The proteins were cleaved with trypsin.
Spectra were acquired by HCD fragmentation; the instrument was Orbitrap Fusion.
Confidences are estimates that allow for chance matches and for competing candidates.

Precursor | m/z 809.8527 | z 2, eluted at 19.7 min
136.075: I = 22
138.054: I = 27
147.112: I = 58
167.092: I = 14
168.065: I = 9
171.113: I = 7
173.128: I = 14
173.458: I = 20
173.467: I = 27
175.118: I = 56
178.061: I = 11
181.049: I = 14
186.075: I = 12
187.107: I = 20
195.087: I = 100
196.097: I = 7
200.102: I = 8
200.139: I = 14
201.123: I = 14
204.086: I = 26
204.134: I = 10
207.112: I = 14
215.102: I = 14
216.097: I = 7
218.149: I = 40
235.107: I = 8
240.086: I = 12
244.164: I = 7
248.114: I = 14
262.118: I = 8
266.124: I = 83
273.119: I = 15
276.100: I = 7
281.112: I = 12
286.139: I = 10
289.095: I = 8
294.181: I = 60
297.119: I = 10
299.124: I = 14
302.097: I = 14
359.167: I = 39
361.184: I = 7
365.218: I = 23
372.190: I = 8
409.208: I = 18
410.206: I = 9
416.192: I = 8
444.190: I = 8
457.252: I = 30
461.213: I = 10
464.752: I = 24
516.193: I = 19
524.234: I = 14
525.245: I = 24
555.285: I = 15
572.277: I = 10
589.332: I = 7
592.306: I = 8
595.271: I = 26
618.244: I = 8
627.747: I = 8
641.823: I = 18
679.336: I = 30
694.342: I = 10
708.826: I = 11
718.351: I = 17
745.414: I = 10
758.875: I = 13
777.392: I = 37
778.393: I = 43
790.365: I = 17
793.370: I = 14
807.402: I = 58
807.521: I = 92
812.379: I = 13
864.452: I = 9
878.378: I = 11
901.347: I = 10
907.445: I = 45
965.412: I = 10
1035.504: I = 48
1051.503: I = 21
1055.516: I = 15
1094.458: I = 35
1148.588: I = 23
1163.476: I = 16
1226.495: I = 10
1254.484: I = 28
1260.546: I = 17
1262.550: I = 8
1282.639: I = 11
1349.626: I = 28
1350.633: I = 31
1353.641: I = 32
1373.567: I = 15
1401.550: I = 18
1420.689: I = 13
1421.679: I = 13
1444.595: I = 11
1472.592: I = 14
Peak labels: 136.075 is immonium Y, 147.112 is y1, 200.139 is y2-H2O, 201.123 is y2-NH3, 218.149 is y2, 359.167 is b3, 365.218 is y3, 525.245 is y4, 555.285 is b5, 627.747 is b10^2, 708.826 is y11^2, 718.351 is b6, 878.378 is b7, 901.347 is y7, 965.412 is b8, 1094.458 is b9, 1163.476 is y9, 1226.495 is a10, 1254.484 is b10, 1260.546 is y10, 1401.550 is b11, 1444.595 is a12, 1472.592 is b12
Rank 1: SDRPVYC(cam)SEC(cam)FAK
Match probability: 99%
Chemical formula: C68H103N19O23S2
Calculated monoisotopic mass: 1617.6916 Da
Explained intensity: 23%
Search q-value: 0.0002
Observed mass: 1617.691 Da
Order taken from the database: S1-D2